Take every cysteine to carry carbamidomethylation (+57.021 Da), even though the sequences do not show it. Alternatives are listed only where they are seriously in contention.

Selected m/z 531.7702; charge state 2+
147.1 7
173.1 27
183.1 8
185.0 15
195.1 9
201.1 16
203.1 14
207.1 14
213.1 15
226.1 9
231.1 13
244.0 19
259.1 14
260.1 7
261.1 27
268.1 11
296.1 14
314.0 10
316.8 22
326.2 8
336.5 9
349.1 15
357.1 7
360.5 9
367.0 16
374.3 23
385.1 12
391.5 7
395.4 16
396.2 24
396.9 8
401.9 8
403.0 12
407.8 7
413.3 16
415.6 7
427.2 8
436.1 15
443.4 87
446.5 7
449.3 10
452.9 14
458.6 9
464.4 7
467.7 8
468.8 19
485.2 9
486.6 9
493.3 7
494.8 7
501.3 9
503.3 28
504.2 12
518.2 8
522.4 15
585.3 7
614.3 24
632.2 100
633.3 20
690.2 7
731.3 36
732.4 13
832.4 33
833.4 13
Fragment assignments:
147.1 y1
261.1 y2
374.3 y3
503.3 y4
632.2 y5
316.8 y5++
731.3 y6
832.4 y7
231.1 b2
614.3 y5-H2O
407.8 y7-H2O++
213.1 b2-H2O
314.0 b3-H2O
413.3 b4-H2O
203.1 a2
504.2 y4 isotope
633.3 y5 isotope
732.4 y6 isotope
833.4 y7 isotope
Top candidate: ETTVEEINK
Confidence in the match: almost certain
Formula: C44H75N11O19
Theoretical neutral mass: 1061.5241 Da
Bonds covered: 7 of 8
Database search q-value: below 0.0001
From protein: Glyceraldehyde-3-phosphate dehydrogenase (gap, D6GSK9)
Protein positions: 255-263
Neutral mass: 1061.526 Da
Residues the ladder does not order: E1-T2

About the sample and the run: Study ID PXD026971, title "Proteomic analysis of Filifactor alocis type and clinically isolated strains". The sample is from Filifactor alocis. Conditions of this sample: material: cells; medium: fastidious anaerobe agar; time: 3 days; extract: tryptic digest (PreOmics iST). The proteins were cleaved with trypsin. The spectra come from Orbitrap Fusion, and fragmentation was by HCD. Fragment m/z values are accurate only to about 0.5.